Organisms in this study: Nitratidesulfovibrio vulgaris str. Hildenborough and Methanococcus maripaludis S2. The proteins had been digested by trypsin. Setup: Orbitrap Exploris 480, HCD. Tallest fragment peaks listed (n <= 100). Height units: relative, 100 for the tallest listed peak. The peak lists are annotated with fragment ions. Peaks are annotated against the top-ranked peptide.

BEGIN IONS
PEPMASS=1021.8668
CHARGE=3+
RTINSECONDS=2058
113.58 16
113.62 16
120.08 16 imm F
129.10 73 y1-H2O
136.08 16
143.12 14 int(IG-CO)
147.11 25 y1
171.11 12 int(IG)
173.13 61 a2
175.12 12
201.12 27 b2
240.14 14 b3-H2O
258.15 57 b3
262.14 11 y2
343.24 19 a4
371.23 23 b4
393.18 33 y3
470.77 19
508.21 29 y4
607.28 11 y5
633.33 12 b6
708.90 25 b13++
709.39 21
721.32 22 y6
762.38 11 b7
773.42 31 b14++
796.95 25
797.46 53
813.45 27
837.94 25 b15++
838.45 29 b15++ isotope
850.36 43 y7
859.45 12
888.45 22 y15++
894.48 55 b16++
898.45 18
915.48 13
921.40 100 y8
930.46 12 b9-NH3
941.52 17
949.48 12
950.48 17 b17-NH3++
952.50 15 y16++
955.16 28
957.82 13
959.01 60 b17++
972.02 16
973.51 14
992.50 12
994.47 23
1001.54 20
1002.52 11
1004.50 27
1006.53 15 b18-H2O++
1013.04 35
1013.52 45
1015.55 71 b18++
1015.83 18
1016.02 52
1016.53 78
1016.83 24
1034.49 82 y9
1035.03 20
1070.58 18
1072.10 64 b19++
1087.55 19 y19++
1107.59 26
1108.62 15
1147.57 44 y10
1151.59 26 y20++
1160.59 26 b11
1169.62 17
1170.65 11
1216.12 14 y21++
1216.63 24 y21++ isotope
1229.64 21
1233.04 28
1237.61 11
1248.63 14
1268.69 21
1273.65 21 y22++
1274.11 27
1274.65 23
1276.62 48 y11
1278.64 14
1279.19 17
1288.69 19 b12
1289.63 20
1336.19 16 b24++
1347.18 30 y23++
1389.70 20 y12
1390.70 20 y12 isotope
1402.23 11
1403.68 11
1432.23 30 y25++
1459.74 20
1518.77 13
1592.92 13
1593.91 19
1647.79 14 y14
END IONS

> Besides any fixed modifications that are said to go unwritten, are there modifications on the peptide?
No modifications to list.

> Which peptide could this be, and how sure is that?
{"SIGLFDEKGNVKKEELEILAENVDMDK": "99%"}

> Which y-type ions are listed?
y1, y2, y3, y4, y5, y6, y7, y8, y9, y10, y11, y12, y14, y15, y16, y19, y20, y21, y22, y23 and y25.

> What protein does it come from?
Phosphosulfolactate synthase (comA, Q6M0J7, Methanococcus maripaludis), residues 159 to 185.

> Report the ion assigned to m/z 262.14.
That peak, m/z 262.14, is y2: the last 2 residues (DK), charge 1+.